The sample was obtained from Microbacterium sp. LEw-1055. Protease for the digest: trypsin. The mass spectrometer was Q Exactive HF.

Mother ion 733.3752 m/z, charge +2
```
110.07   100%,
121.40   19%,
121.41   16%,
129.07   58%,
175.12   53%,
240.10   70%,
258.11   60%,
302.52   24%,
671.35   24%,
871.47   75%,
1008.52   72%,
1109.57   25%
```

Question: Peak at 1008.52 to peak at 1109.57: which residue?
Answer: The distance between the peaks is 101.05, which fits the residue mass of threonine (T), 101.05.

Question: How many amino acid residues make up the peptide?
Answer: Number of residues: 12.

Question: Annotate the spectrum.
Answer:
175.12,y1
671.35,y5
871.47,y7
1008.52,y8
1109.57,y9
258.11,b2
240.10,b2-18
110.07,imm(H)

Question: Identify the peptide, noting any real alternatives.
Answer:
  EQVTHSLVYAYR [0.99]

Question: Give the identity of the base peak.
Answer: m/z 110.07 is due to imm(H), that is, the immonium ion of histidine.